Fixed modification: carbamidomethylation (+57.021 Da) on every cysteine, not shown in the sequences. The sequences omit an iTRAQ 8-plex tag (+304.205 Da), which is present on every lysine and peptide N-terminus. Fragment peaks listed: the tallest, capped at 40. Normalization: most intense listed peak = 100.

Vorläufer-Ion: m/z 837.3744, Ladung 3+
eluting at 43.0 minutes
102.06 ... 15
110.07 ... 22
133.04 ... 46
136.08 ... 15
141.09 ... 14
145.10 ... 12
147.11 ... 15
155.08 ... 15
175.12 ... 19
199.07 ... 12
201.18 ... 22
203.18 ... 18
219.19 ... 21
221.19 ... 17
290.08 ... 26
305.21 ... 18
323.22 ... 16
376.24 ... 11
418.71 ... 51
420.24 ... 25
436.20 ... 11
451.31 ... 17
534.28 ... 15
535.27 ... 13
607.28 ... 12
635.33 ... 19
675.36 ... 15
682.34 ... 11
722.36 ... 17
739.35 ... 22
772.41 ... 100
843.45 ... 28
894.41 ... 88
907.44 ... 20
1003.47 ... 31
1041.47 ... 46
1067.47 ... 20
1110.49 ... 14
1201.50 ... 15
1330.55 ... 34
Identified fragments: 102.06 = Imm-E | 133.04 = Imm-C(cam) | 155.08 = int(PG) | 175.12 = y1 | 290.08 = int(CE) | 418.71 = y7++ | 420.24 = b1 | 436.20 = y3 | 534.28 = b2 | 635.33 = b3 | 675.36 = y6-CH4SO | 682.34 = y5 | 722.36 = b4 | 739.35 = y6 | 772.41 = y7-CH4SO | 843.45 = y8-CH4SO | 894.41 = b6 | 907.44 = y8 | 1003.47 = y9-CH4SO | 1041.47 = b7 | 1067.47 = y9 | 1201.50 = b8 | 1330.55 = b9
ID: DNTSGDFCELCAPGFVM[+15.9949]NR, 0.99
Calculated monoisotopic mass: 2509.0979 Da; Matched intensity: 72%; Protein match: Putative basement membrane-specific heparan sulfate proteoglycan core protein isoform X11 (C7M84_005268, A0A3R7SUV3); Position in protein: 257-275; Protein's organism: Penaeus vannamei; Observed mass: 2509.101 Da; Residues whose order the peaks leave open: G5-D6, F15-V16, M17-N18

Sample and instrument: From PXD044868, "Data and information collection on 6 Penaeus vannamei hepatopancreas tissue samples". Material from Penaeus vannamei was analysed. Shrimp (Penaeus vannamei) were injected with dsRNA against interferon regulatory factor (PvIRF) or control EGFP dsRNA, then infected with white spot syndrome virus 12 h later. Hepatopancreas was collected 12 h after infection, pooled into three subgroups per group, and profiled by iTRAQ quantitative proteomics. Sample conditions: material: hepatopancreas; treatment: white spot syndrome virus infection; time: 12 h post infection. Digestion: trypsin. Acquisition was done on Q Exactive HF.